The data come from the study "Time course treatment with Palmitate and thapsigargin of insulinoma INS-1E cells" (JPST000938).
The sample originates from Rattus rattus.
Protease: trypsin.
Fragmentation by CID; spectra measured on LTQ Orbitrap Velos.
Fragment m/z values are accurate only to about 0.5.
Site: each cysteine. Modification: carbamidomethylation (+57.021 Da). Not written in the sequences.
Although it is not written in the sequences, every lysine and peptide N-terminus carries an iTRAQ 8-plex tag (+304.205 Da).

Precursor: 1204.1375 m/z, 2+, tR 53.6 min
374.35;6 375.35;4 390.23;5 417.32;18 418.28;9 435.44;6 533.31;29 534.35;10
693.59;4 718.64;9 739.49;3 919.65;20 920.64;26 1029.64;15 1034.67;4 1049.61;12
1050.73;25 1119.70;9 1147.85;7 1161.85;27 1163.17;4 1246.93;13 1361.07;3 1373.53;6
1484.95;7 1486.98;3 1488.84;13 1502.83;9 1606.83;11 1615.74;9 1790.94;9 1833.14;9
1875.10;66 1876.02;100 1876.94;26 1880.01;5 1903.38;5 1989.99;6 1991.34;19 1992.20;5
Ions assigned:
ion	m/z
y3 +ELR	417.32
y6 +SVD	718.64
y8 +SN	919.65
y10 +LE	1161.85
y13 +ELV	1502.83
y16 +PFQ	1875.10
y17 +D	1989.99
b2 +LD	533.31
b6	1034.67
b7 +L	1147.85
b8 +V	1246.93
b10 +LE	1488.84
b14	1876.02
b15 +D	1991.34
y13-H2O	1484.95
a1	390.23
a7	1119.70
b2 isotope	534.35
b14 isotope	1876.94
b15 isotope	1992.20
Peptide: LDPFQELVLESNSVDELR (99%)
Elemental formula: C99[13C]7H171N26[15N]O36; Matched intensity: 70%; Bonds covered: 10 of 17; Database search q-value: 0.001